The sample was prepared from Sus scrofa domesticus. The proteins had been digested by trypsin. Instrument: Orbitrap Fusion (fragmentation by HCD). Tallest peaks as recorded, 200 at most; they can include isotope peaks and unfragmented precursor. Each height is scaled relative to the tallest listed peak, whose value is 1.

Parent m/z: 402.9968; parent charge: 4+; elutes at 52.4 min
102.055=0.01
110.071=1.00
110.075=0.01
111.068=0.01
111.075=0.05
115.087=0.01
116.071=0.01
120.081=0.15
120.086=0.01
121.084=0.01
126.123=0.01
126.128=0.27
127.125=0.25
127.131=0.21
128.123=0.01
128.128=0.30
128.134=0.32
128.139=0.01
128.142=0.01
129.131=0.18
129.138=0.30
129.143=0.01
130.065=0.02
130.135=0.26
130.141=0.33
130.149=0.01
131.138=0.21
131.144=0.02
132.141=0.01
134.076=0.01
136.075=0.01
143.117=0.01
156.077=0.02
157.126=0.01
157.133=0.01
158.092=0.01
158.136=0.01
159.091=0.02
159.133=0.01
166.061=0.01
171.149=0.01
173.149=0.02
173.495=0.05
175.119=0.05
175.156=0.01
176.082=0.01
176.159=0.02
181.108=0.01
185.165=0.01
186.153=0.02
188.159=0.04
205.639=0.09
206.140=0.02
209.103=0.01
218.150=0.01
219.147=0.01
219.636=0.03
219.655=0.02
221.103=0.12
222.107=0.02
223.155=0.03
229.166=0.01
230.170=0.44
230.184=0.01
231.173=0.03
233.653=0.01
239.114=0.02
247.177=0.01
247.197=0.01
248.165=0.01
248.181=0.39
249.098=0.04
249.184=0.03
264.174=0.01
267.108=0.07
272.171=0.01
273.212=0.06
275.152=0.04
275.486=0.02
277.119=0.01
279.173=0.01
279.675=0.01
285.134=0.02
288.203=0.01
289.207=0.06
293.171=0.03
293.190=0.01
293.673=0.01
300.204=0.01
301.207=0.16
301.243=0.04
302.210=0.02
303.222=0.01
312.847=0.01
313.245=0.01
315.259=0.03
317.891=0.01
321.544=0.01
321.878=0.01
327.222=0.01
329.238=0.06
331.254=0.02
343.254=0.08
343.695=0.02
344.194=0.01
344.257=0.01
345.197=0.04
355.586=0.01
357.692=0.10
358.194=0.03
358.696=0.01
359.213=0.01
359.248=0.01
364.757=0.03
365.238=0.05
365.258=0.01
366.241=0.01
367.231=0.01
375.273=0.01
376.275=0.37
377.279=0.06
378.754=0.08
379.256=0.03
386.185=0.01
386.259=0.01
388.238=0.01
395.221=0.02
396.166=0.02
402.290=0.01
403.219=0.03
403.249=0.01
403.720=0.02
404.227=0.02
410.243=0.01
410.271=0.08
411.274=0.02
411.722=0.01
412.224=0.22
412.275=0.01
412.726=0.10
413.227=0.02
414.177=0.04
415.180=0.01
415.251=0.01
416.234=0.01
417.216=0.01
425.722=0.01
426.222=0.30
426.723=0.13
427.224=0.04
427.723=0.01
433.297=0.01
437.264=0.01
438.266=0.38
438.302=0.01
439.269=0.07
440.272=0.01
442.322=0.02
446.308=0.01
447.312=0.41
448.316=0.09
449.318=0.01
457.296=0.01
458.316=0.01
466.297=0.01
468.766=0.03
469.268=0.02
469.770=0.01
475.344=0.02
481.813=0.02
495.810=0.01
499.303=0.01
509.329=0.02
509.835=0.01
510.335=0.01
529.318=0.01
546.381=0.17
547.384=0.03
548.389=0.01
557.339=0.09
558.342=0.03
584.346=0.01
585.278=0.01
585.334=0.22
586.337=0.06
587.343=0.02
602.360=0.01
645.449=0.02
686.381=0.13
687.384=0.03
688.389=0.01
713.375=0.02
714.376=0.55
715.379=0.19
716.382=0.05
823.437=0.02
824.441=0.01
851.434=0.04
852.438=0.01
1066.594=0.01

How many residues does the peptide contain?
10 amino acid residues.

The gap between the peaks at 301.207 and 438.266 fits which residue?
The interval measures 137.059 and matches histidine (H), residue mass 137.059.

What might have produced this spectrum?
[TMT6plex]-AHFEHIVVAK[TMT6plex] (almost certain)

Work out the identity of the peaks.
102.055 (imm. E) | 110.071 (imm. H) | 111.075 (imm. H 13C) | 120.081 (imm. F) | 121.084 (imm. F 13C) | 126.123 (reporter ion) | 126.128 (reporter ion) | 127.125 (reporter ion) | 127.131 (reporter ion) | 128.123 (reporter ion) | 128.128 (reporter ion) | 128.134 (reporter ion) | 128.139 (reporter ion) | 128.142 (reporter ion) | 129.131 (reporter ion) | 129.138 (reporter ion) | 129.143 (reporter ion) | 130.135 (reporter ion) | 130.141 (reporter ion) | 131.138 (reporter ion) | 131.144 (reporter ion) | 132.141 (reporter ion 13C) | 219.636 (b2++) | 230.170 (whole tag) | 231.173 (whole tag 13C) | 239.114 (internal EH-CO) | 249.098 (internal EH-H2O) | 267.108 (internal EH) | 273.212 (a1) | 277.119 (internal FE) | 285.134 (internal HF) | 293.171 (b3++) | 293.673 (b3++ 13C) | 301.207 (b1) | 302.210 (b1 13C) | 357.692 (b4++) | 358.194 (b4++ 13C) | 358.696 (b4++ 13C2) | 359.248 (y1-NH3) | 376.275 (y1) | 377.279 (y1 13C) | 396.166 (internal HFE-H2O) | 410.271 (a2) | 411.274 (a2 13C) | 412.275 (a2 13C2) | 414.177 (internal HFE) | 415.180 (internal HFE 13C) | 417.216 (b5-H2O++) | 426.222 (b5++) | 426.723 (b5++ 13C) | 427.224 (b5++ 13C2) | 427.723 (b5++ 13C3) | 438.266 (b2) | 439.269 (b2 13C) | 440.272 (b2 13C2) | 447.312 (y2) | 448.316 (y2 13C) | 449.318 (y2 13C2) | 546.381 (y3) | 547.384 (y3 13C) | 548.389 (y3 13C2) | 557.339 (a3) | 558.342 (a3 13C) | 585.334 (b3) | 586.337 (b3 13C) | 587.343 (b3 13C2) | 645.449 (y4) | 686.381 (a4) | 687.384 (a4 13C) | 688.389 (a4 13C2) | 714.376 (b4) | 715.379 (b4 13C) | 716.382 (b4 13C2) | 823.437 (a5) | 824.441 (a5 13C) | 851.434 (b5) | 852.438 (b5 13C)

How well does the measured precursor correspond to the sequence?
The error is +1.7 ppm relative to the theoretical m/z of 402.9961.